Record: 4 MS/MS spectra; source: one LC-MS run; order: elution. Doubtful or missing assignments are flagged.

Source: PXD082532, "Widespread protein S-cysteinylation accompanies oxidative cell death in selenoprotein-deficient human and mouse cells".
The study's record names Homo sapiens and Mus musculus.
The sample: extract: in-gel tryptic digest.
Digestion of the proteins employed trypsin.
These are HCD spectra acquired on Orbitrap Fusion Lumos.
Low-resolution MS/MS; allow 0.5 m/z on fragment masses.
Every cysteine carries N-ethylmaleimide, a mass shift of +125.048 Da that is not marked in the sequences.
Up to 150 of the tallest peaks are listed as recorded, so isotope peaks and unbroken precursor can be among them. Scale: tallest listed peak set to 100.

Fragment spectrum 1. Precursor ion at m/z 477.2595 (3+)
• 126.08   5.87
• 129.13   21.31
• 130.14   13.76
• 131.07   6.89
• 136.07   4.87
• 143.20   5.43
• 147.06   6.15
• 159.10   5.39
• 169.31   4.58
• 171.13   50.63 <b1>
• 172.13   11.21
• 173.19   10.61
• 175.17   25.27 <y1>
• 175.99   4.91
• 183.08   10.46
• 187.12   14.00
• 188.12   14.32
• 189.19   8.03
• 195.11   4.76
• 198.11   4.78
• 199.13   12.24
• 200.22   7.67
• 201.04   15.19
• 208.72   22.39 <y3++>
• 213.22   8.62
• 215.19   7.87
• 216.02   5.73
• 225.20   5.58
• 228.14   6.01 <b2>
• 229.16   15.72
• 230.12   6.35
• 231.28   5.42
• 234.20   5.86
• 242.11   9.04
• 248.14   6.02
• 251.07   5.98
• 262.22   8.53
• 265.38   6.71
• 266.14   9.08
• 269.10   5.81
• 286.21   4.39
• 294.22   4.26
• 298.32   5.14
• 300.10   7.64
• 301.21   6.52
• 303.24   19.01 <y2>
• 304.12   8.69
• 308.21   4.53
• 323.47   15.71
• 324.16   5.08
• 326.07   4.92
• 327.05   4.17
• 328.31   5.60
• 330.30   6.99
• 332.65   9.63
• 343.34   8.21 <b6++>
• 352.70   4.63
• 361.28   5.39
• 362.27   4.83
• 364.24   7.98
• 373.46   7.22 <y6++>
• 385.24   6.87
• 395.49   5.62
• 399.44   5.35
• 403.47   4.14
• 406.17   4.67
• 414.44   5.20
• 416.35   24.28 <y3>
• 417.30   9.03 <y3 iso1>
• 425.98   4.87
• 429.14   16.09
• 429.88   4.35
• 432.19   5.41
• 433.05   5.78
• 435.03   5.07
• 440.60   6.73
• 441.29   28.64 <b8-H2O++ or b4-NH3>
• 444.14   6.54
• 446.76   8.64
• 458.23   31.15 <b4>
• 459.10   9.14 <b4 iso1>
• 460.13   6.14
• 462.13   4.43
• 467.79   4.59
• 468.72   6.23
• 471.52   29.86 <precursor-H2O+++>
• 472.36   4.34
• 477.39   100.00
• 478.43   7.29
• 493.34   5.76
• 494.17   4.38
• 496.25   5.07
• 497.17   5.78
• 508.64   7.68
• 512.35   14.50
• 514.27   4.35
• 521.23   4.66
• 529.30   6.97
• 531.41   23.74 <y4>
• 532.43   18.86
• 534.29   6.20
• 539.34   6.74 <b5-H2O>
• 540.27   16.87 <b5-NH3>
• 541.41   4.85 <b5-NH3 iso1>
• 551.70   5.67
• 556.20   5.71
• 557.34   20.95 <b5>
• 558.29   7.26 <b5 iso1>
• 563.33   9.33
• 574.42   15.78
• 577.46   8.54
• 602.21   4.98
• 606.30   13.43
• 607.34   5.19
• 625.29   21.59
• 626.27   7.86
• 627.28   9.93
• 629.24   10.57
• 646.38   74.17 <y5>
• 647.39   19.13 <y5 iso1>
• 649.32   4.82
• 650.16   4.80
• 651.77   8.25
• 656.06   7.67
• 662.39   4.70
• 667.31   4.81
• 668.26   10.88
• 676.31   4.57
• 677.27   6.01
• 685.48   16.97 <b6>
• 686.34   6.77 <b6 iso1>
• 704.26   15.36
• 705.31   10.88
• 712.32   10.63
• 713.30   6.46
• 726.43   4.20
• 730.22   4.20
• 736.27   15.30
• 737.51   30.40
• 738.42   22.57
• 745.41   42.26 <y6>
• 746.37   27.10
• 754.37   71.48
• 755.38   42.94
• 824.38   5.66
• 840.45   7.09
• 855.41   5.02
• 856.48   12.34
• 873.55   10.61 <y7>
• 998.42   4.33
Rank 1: (+42.01)-KGTEVQVDDIKR 75%
Neutral mass: 1428.757 Da

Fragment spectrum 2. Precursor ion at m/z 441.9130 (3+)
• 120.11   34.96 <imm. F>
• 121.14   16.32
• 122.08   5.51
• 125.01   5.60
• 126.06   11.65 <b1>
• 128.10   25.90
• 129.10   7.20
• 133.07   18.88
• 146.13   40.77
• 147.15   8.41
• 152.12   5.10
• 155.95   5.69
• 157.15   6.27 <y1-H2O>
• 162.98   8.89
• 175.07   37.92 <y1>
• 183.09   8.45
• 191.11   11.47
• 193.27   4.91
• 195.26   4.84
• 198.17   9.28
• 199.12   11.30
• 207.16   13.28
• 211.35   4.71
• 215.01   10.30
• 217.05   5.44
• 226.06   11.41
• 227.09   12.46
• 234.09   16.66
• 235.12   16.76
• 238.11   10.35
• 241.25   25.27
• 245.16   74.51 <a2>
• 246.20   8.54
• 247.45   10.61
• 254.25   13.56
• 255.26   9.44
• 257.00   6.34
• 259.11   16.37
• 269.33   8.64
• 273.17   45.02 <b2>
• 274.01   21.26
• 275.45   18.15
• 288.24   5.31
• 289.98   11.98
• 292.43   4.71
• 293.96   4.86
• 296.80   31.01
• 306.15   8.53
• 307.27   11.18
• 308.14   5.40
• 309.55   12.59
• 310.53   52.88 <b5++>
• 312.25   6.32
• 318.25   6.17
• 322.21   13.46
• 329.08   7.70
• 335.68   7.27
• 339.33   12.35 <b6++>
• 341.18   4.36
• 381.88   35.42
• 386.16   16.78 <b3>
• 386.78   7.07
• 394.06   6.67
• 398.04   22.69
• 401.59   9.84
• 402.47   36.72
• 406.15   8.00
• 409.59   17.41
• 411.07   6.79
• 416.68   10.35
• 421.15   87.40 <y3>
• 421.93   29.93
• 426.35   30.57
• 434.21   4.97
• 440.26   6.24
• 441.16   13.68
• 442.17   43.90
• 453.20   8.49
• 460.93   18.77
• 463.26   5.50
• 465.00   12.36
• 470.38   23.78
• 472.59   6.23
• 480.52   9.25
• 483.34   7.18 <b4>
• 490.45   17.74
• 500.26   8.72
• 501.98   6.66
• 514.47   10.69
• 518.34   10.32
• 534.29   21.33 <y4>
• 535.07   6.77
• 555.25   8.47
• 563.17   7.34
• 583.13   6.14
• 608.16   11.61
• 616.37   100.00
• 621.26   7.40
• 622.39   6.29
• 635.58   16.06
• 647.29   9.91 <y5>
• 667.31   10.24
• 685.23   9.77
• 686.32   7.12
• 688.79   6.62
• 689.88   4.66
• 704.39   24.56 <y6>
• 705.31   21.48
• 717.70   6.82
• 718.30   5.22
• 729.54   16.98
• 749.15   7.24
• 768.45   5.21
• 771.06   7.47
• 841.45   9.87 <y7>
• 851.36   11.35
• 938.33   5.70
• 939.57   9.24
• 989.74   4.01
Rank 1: (+26.02)-VFIPHGLIMDR 90%
Calculated monoisotopic mass: 1322.7169 Da
Matched intensity: 26%
Backbone bonds with an ion: 9 of 10
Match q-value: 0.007
Neutral mass: 1322.717 Da
Order taken from the database: M9-D10

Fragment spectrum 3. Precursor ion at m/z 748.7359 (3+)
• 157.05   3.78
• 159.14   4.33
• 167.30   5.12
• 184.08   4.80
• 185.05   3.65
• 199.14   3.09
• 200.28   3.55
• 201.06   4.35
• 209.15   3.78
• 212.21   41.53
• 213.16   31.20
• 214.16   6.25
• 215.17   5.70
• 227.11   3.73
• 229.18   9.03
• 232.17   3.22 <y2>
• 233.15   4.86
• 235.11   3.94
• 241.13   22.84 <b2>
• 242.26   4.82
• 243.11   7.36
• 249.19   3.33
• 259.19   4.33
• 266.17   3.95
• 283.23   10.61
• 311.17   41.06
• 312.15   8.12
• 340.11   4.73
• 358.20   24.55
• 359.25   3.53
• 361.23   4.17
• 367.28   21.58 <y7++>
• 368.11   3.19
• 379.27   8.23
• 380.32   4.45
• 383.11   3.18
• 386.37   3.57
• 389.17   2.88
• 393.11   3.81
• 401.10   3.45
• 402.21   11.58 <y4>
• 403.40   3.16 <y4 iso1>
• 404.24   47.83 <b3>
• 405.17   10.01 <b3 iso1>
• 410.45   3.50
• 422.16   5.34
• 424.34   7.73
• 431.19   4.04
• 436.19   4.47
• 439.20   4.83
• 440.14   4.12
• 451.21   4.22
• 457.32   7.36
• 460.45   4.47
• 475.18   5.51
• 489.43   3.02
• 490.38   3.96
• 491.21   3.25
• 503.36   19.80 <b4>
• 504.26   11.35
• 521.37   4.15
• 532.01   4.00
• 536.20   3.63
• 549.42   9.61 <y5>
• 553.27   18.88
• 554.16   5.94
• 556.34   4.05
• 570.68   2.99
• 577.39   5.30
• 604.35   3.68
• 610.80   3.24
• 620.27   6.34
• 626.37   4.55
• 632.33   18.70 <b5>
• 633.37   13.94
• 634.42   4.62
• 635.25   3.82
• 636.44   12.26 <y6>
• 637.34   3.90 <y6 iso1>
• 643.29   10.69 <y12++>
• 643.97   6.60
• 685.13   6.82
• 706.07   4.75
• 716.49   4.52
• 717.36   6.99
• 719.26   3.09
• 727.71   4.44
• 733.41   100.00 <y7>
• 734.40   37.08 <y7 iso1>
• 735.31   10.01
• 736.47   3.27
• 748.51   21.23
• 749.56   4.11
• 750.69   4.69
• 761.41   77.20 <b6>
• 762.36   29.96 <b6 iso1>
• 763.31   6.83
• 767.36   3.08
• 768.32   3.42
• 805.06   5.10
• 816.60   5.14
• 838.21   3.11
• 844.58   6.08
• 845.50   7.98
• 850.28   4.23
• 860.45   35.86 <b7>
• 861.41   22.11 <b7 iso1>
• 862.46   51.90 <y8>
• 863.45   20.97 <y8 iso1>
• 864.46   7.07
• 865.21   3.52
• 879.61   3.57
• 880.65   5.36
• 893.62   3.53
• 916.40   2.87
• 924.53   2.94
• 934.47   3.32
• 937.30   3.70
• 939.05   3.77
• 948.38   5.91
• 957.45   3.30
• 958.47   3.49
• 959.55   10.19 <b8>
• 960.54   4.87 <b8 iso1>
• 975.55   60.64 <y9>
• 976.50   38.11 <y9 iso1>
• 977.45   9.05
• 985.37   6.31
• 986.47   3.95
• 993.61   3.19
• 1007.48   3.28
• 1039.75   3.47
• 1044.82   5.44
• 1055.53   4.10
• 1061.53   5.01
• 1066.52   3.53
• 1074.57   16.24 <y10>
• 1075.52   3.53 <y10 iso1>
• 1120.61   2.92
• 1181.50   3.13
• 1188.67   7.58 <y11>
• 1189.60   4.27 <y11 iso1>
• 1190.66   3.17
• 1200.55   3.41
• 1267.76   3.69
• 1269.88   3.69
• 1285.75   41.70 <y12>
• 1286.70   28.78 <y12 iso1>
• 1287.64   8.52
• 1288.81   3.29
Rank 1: (+26.02)-TLYVEEVVPNVIEPSFGLGR 90%
Calculated monoisotopic mass: 2243.1838 Da
Matched intensity: 52%
Backbone bonds with an ion: 16 of 19
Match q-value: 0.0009
Neutral mass: 2243.186 Da
Order taken from the database: T1-L2, G17-L18, G19-R20

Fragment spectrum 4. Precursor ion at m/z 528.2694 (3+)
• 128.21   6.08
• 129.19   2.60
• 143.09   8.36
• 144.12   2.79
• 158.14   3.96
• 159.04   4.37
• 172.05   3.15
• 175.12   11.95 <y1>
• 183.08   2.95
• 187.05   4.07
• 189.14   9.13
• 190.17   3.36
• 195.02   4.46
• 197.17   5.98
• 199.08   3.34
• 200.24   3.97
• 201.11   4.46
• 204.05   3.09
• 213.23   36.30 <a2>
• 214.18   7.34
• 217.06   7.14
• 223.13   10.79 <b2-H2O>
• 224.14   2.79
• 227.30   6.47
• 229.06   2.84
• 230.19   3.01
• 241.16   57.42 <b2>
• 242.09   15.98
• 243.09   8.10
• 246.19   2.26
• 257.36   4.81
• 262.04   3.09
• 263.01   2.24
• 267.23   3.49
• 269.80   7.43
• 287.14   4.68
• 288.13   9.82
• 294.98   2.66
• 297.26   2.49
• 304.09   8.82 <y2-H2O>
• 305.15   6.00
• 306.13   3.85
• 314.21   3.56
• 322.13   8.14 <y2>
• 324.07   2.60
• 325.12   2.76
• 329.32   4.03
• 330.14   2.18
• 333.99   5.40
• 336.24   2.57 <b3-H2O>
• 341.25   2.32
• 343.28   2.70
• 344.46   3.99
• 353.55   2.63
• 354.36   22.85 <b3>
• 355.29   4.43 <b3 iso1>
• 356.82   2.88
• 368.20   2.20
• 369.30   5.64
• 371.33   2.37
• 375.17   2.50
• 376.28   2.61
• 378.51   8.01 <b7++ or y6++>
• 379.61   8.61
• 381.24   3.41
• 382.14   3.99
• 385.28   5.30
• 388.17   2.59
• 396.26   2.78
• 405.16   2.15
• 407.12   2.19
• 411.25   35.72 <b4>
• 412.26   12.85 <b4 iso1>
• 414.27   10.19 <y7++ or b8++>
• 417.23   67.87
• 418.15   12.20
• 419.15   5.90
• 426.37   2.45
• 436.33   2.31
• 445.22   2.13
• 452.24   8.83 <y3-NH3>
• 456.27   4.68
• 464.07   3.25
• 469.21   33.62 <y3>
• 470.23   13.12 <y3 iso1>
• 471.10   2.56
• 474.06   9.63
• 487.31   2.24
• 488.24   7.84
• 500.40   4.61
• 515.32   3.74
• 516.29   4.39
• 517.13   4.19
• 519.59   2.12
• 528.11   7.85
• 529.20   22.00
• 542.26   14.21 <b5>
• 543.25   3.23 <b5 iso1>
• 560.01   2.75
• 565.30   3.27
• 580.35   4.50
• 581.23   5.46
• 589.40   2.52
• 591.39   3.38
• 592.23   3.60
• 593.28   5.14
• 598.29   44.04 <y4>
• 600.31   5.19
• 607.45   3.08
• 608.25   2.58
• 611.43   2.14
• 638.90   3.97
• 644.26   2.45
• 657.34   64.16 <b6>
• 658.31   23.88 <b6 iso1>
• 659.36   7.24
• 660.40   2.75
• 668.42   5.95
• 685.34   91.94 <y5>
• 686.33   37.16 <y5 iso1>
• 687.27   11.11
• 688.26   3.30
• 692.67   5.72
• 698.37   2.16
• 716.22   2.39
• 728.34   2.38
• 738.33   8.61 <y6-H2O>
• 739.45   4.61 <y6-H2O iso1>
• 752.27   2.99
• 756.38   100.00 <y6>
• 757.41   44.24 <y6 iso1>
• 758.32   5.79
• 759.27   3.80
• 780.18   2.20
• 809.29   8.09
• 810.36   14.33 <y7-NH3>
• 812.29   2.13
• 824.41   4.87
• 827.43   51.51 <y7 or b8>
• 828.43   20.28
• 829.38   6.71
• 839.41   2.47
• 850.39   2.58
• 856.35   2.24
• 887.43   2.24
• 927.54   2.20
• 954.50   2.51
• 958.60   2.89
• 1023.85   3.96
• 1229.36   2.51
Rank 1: (+42.01)-VVIGMDVAASEFFR 90%
Elemental formula: C72H111N17O21S
Calculated monoisotopic mass: 1581.7861 Da
Matched intensity: 56%
Backbone bonds with an ion: 11 of 13
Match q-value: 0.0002
Neutral mass: 1581.786 Da
Order taken from the database: V1-V2, V7-A8